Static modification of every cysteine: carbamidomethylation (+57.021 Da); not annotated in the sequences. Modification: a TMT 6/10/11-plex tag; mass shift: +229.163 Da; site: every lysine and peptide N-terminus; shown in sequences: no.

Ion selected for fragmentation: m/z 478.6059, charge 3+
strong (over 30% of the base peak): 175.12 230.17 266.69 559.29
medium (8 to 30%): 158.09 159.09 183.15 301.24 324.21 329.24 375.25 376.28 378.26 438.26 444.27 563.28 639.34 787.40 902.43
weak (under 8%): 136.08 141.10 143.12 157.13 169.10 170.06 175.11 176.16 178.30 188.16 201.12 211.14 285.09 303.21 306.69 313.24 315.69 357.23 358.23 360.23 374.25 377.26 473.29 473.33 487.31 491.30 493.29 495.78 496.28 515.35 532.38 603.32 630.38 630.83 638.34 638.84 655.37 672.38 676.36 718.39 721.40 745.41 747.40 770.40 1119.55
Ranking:
#1 VDDIDDKR: very strong, 99%
PTMs: only the fixed ones
Mass error: +2.2 ppm
Matched intensity: 64%
Bonds covered: 7 of 7
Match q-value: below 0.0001
Source protein: Unconventional myosin-Ie (Myo1e, E9Q634)
Residues: 246-253
Observed mass: 1432.796 Da
Annotation: y2 2+ (266.69), cleaved tag (230.17), b3 (559.29), y1 (175.12), y3 2+ (324.21), b2 (444.27), b6 (902.43), y5 2+ (438.26), b1 (329.24), b5 (787.40), a1 (301.24), y1-NH3 (158.09), internal DK (473.29), y2 (532.38), b4 (672.38), y4-NH3 (745.41), y6 2+ iso1 (496.28), y6 2+ (495.78), y2-NH3 (515.35), y3-NH3 (630.38), y3-NH3 2+ (315.69)

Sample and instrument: Species of origin: Mus musculus. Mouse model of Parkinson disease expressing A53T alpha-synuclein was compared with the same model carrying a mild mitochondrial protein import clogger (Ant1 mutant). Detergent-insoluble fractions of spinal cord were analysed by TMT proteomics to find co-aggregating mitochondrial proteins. The sample: material: spinal cord, Triton X-100 insoluble fraction; extract: 0.5% Triton X-100 insoluble fraction. The digestion used trypsin. Analysis was carried out on Orbitrap Fusion Lumos.